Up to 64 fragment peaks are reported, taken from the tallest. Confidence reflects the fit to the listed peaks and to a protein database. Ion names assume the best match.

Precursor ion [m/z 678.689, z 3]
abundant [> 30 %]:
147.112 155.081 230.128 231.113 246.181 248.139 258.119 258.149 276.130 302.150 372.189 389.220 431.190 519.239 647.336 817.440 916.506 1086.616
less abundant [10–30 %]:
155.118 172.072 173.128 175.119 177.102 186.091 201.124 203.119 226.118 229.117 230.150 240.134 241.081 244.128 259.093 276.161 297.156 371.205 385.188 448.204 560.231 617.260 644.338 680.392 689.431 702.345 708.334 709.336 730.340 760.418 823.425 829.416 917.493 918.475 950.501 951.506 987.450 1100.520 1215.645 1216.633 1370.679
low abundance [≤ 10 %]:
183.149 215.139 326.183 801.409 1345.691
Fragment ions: 147.112 y1 +K, 448.204 y4 +GDE, 519.239 y5 +A, 647.336 y6 +K, 760.418 y7 +L, 817.440 y8 +G, 916.506 y9 +V, 1086.616 y11 +GL, 1215.645 y12 +E, 823.425 y16^2, 276.130 b2 +QF, 389.220 b3 +I, 258.119 b2-H2O, 371.205 b3-H2O, 372.189 b3-NH3, 987.450 b9-H2O, 1370.679 b13-NH3, 248.139 a2, 155.081 int PG, 241.081 int EE-H2O, 259.093 int EE, 302.150 int PGF, 431.190 int PGFE, 560.231 int PGFEE, 617.260 int PGFEEG
Peptide matches:
  QFIPGFEEGLVGLKAGDEK, 0.99
Modifications: none | Matched intensity: 55% | Cleavages seen: 11 of 18 | Measured neutral mass: 2033.045 Da

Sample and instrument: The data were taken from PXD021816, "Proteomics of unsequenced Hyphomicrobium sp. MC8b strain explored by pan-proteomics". Species of origin: Hyphomicrobium sp. MC8b. Differential label-free shotgun proteomics of the unsequenced dichloromethane-degrading bacterium Hyphomicrobium sp. MC8b grown with dichloromethane or methanol as sole carbon source (five biological replicates each in the study), searched against a pan-proteome database of 13 Hyphomicrobium genomes. The aim was to identify proteins needed for dichloromethane degradation, notably the DcmA dehalogenase. Experimental condition: strain: MC8b; material: cells; medium: mineral minimal medium; time: exponential phase; genome: PRJEB40967. Digestion enzyme: trypsin. Mass spectrometer: Q Exactive HF.